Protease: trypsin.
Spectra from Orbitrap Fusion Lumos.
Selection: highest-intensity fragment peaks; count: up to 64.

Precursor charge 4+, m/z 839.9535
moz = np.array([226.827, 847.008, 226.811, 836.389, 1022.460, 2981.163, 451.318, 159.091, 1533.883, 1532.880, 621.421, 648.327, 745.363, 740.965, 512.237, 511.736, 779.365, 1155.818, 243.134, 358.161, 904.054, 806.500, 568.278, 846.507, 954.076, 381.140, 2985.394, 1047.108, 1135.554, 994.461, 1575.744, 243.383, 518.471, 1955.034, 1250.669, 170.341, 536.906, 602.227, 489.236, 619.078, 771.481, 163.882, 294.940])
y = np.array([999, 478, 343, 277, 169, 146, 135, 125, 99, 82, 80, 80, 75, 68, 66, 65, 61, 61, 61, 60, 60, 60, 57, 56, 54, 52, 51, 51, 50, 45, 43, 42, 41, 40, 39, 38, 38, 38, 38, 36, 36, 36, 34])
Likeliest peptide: (+304.21)-NGGDMGWLEDATIPDELK(+304.21)NAGLK(+304.21)
How sure: 0.99
Close rivals: none close
Modifications: a TMTpro tag on the N-terminus, a TMTpro tag on K18 and a TMTpro tag on K23 | Molecular formula: C129[13C]21H241N31[15N]6O46S | Theoretical neutral mass: 3355.7904 Da | Mass error: -1.6 ppm | Bond coverage: 12 of 22 | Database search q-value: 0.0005
Matched peaks:
- Imm-W, 159.091
- internal LED, 358.161
- y1, 451.318
- y3, 621.421
- b4, 648.327
- y8²⁺, 740.965
- b5, 779.365
- y5, 806.500
- b6, 836.389
- y10²⁺, 847.008
- y12²⁺, 954.076
- b7, 1022.460
- y14²⁺, 1047.108
- b8, 1135.554